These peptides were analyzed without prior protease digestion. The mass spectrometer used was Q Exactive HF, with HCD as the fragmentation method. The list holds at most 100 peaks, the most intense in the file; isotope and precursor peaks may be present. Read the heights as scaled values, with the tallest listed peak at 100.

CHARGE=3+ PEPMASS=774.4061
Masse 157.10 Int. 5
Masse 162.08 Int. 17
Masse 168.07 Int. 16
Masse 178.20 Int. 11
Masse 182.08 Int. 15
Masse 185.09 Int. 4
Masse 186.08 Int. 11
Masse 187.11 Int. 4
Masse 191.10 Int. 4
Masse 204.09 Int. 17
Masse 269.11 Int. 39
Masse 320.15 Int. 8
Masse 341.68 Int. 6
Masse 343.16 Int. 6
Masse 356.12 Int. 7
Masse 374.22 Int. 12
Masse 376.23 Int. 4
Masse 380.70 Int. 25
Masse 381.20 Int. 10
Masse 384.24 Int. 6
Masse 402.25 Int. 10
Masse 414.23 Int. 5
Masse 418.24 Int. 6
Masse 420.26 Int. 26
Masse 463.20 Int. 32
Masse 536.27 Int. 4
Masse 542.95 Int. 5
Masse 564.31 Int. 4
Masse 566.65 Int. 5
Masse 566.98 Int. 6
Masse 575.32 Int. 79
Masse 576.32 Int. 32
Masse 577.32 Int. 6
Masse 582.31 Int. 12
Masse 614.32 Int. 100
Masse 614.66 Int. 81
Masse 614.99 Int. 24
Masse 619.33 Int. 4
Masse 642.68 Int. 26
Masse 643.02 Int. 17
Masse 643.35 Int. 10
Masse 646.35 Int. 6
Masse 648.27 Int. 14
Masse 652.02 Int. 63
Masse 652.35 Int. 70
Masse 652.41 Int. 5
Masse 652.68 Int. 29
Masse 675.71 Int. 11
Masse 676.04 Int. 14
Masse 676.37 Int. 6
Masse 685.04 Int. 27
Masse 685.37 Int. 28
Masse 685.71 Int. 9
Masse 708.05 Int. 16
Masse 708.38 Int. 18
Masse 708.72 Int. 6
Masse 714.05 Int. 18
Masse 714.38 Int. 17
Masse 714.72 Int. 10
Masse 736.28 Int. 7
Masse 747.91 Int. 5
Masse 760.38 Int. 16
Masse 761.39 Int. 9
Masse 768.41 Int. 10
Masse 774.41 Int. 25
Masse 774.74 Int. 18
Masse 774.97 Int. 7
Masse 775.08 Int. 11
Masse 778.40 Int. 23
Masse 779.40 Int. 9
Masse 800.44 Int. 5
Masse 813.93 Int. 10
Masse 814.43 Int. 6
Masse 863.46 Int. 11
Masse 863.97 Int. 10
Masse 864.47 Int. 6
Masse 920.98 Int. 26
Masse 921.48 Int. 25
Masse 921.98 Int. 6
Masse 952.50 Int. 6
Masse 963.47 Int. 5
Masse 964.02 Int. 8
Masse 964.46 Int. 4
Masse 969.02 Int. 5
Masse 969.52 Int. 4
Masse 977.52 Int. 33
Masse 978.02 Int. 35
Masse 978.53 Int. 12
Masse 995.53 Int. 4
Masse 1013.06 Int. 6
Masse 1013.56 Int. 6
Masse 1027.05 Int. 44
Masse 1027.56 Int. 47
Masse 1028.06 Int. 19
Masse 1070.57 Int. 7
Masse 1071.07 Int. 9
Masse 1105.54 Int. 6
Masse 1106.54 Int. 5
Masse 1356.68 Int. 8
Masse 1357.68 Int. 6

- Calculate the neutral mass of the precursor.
  2320.196 Da. Working: subtract the proton mass 1.00728 from the m/z, then multiply by 3.

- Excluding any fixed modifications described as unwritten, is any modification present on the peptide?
  No reportable modification.

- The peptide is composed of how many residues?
  19 residues long.

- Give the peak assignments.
  a2 at 157.10; y1 at 182.08; b2 at 185.09; y2 at 269.11; prec-H2O³⁺ at 768.41; b13²⁺ at 813.93; b13²⁺ isotope at 814.43; b14²⁺ at 863.46; b14²⁺ isotope at 863.97; b14²⁺ 2nd isotope at 864.47; b15²⁺ at 920.98; b15²⁺ isotope at 921.48; b15²⁺ 2nd isotope at 921.98; b16²⁺ at 977.52; b16²⁺ isotope at 978.02; b16²⁺ 2nd isotope at 978.53; y16²⁺ at 995.53; b17²⁺ at 1027.05; b17²⁺ isotope at 1027.56; b17²⁺ 2nd isotope at 1028.06; b18²⁺ at 1070.57; b18²⁺ isotope at 1071.07

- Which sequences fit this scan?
  SPFQFKNRKQEVHVDLVSY - 0.99

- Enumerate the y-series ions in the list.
  y1, y2 and y16.